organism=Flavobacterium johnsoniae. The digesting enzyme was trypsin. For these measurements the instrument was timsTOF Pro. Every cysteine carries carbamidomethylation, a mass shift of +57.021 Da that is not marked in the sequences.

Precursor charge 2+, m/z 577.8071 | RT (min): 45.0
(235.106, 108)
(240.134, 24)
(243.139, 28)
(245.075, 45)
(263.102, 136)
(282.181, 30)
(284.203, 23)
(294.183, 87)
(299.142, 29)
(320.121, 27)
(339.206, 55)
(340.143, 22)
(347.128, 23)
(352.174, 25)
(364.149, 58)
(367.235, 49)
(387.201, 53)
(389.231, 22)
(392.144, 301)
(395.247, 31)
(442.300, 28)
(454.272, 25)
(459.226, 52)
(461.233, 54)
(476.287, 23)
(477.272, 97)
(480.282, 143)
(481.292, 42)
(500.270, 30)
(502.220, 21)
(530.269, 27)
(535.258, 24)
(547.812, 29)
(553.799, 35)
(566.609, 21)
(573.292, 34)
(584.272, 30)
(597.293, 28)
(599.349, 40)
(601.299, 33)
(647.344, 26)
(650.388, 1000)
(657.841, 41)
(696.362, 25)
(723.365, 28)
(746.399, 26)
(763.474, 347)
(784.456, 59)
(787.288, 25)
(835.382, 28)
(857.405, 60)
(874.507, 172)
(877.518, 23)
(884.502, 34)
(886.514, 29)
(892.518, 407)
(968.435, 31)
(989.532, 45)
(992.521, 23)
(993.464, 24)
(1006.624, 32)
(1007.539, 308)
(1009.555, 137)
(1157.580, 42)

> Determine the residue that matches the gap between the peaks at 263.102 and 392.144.
Gap of 129.042 observed, consistent with residue mass 129.043 for glutamate (E).

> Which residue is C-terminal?
Residue: lysine (K).

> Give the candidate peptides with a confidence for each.
FDEIGLSVFK
Reliability: 99%
Lower-ranked matches: nothing close

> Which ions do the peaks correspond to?
mz,ion
235.106,a2+
245.075,int DE
263.102,b2+
294.183,y2+
364.149,a3+
392.144,b3+
480.282,y4+
650.388,y6+
763.474,y7+
874.507,y8-H2O+
892.518,y8+
989.532,y9-H2O+
1007.539,y9+

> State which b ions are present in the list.
b2 and b3.

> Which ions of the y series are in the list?
y2, y4, y6, y7, y8 and y9.

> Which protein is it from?
AsmA protein (SAMN05444388_104405, A0A1M5N355), residues 53 to 62.